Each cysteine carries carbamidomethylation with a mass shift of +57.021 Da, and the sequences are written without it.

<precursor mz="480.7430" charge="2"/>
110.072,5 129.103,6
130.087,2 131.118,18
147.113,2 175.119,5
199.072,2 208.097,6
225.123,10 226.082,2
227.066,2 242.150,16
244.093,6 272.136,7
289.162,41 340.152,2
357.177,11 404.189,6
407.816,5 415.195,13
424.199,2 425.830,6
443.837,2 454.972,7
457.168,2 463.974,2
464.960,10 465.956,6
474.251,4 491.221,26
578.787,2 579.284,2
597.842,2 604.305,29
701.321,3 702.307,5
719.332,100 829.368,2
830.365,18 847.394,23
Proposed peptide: IQDLSDNR
Probability correct: 0.99
PTMs: none
Theoretical neutral mass: 959.4672 Da
Mass error: +4.4 ppm
Explained intensity: 77%
Backbone bonds with an ion: 7 of 7
Observed mass: 959.471 Da
Labelled peaks: y(1) 175.119 | b(2)-NH3 225.123 | b(2) 242.150 | int QD 244.093 | y(2)-NH3 272.136 | y(2) 289.162 | b(3)-NH3 340.152 | b(3) 357.177 | y(3) 404.189 | y(7)-H2O^2+ 415.195 | y(7)^2+ 424.199 | y(4) 491.221 | y(5) 604.305 | y(6)-H2O 701.321 | y(6)-NH3 702.307 | y(6) 719.332 | y(7)-NH3 830.365 | y(7) 847.394

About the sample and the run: Material from Homo sapiens was analysed. The peptides result from digestion with trypsin. Fragmentation used: HCD.